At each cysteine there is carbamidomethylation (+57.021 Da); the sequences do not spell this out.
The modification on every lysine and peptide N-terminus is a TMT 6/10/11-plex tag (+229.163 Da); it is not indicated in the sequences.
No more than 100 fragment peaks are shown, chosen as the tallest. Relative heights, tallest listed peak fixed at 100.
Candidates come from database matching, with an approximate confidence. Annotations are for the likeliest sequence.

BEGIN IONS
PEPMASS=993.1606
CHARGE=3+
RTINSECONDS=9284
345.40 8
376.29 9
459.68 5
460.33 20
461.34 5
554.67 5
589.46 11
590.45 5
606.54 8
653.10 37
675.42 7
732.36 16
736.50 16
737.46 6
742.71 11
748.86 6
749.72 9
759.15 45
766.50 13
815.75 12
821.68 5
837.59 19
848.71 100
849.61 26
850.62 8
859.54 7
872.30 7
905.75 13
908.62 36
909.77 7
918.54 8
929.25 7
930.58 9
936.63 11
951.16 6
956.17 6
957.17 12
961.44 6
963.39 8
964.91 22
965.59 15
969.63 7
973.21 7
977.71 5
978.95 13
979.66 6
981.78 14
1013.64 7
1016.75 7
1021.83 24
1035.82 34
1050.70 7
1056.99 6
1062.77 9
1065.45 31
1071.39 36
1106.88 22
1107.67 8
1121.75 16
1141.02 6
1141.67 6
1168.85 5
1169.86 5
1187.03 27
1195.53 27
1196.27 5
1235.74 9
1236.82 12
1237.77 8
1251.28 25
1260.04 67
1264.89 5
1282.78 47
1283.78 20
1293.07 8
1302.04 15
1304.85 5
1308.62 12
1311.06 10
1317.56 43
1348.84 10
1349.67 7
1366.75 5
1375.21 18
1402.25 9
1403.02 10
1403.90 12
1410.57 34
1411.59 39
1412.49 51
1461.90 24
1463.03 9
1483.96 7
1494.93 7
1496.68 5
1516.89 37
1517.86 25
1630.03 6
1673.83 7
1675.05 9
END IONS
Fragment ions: no ion series assigned
Rank 1: unassigned
Precursor neutral mass: 2976.460 Da

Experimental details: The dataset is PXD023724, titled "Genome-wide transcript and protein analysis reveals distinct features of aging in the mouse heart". Biological source: Mus musculus. Sample conditions: strain: Diversity Outbred; material: heart; mixed in run: 10 mice of ages 6, 12 and 18 months, both sexes. Protein digestion was performed with trypsin. The mass spectrometer used was Orbitrap Fusion, with CID as the fragmentation method. Fragment m/z values are accurate only to about 0.5.